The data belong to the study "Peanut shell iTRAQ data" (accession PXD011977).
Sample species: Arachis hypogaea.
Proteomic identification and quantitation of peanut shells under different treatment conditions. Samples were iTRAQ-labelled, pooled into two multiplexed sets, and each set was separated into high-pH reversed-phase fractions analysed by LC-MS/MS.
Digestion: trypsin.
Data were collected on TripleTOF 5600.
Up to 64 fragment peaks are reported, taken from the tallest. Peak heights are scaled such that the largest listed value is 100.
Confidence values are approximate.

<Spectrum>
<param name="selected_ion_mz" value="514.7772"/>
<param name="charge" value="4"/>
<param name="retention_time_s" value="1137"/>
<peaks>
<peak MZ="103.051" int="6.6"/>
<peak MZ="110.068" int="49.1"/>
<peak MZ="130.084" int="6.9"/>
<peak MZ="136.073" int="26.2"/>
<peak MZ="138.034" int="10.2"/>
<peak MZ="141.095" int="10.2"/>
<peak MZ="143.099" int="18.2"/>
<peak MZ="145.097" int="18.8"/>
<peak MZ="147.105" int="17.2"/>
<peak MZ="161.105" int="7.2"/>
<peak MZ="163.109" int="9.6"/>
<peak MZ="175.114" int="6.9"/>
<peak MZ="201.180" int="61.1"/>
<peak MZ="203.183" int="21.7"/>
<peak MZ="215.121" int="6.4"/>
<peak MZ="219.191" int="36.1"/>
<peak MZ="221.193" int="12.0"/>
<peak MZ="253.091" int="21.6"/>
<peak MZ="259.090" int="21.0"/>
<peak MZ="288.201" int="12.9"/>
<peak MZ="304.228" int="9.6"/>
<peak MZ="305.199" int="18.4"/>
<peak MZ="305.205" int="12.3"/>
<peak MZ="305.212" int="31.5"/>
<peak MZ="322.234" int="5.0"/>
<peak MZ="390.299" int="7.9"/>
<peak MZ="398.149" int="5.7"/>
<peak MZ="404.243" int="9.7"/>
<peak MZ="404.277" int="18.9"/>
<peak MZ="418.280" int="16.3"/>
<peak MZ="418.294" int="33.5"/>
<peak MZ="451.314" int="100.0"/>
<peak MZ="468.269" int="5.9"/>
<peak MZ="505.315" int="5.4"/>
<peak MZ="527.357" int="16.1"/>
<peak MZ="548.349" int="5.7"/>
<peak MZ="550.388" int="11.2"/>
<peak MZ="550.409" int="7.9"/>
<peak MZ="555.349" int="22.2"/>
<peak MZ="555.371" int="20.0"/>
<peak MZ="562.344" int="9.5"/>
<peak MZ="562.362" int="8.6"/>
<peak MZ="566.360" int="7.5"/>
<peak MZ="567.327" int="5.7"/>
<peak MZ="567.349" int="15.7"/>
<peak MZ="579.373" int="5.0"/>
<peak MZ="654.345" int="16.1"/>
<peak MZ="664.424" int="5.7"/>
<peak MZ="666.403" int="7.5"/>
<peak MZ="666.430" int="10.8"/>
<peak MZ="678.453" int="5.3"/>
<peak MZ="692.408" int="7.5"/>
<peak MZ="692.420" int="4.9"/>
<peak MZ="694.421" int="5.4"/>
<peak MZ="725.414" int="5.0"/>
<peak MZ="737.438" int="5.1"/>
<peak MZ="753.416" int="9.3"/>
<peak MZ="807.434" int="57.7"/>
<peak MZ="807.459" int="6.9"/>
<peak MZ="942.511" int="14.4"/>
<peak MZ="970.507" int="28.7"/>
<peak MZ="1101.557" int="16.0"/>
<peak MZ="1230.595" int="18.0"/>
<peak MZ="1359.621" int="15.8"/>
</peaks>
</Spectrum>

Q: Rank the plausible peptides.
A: [iTRAQ8plex]-LHHDYMEEFVK[iTRAQ8plex]
Confidence: near certain

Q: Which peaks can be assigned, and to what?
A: y1+ at 451.314, y2+ at 550.388, b1+ at 418.294, b2+ at 555.349, b3+ at 692.420, b4+ at 807.434, b5+ at 970.507, b6+ at 1101.557, b7+ at 1230.595, b8+ at 1359.621, a1+ at 390.299, a2+ at 527.357, a3+ at 664.424, a5+ at 942.511, imm(H) at 110.068, imm(Y) at 136.073, cleaved tag at 305.212

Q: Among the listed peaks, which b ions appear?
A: b1, b2, b3, b4, b5, b6, b7 and b8.

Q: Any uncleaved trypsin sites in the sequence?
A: Count: 0.

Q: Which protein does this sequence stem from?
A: UDP-glycosyltransferase (Ahy_A02g009889, A0A445EIG1), residues 313 to 323.